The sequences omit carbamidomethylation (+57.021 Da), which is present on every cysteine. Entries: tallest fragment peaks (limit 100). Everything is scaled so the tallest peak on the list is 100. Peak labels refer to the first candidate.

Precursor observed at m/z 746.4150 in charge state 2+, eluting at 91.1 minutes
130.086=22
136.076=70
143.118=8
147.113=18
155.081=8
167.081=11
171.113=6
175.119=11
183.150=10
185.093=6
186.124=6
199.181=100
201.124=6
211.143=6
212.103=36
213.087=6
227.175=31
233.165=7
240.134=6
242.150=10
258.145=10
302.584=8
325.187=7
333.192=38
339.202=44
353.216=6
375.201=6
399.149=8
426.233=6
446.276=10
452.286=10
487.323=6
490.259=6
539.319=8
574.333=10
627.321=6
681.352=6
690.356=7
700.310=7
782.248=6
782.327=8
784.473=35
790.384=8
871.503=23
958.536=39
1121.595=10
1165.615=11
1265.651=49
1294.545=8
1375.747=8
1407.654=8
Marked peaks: y1 147.113, y2 333.192, y3 446.276, y4 574.333, y6 784.473, y7 871.503, y8 958.536, y9 1121.595, y11 1265.651, b2 227.175, y1-NH3 130.086, y12-NH3^2+ 681.352, b4-H2O 353.216, a2 199.181, int LG-CO 143.118, int SP-H2O 167.081, int LG 171.113, int PI-CO 183.150, int SP 185.093, int PI 211.143, int LGS-H2O 240.134, int IQ 242.150, int LGS 258.145, int PIQ 339.202, int SPIQ 426.233, int PIQI 452.286, immonium Y 136.076
Proposed sequence: LLGSYSSPIQIWK - 0.99
Modifications: none
Chemical formula: C71H110N16O19
Matched intensity: 74%
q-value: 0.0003
Source protein: FGGY carbohydrate kinase domain-containing protein (KK1_003708, A0A151SRN4)
Location: 36-48
Order not fixed by the main ion series: G3-S4, P8-I9

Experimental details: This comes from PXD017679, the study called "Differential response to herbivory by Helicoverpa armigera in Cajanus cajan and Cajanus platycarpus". The sample analysed here came from Cajanus cajan. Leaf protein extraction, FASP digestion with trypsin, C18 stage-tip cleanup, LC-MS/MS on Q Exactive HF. Recorded for this sample: material: leaf. Protease: trypsin. Acquisition was done on Q Exactive HF.